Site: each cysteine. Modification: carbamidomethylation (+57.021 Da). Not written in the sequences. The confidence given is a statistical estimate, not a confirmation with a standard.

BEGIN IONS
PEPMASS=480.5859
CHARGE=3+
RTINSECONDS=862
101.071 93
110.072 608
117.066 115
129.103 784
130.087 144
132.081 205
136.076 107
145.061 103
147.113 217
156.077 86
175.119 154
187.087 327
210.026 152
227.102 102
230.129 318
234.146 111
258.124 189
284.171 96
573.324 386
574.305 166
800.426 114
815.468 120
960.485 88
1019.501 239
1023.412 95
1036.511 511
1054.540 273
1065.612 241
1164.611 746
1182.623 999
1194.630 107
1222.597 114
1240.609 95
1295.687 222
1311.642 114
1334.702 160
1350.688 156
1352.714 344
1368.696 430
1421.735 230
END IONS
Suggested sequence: SGTEHINKPEISK
How sure: 99%
Modifications: none | Precursor mass error: -4.0 ppm | Share of listed intensity explained: 40% | Protein's organism: Acanthamoeba castellanii | Stretches of unproven order: H5-I6, N7-K8, P9-I11
Assignments: Imm-H 110.072; a2 117.066; y1-H2O 129.103; y1-NH3 130.087; b2 145.061; y1 147.113; y4-NH3^2+ 230.129; y2 234.146; y5 573.324; y7 815.468; y9 1065.612; y10 1194.630; y11 1295.687; y12-H2O 1334.702; y12 1352.714

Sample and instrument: The sample derives from Acanthamoeba castellanii str. Neff. The sample: strain: Neff; material: purified mature cyst walls. Peptides were generated by digestion with trypsin.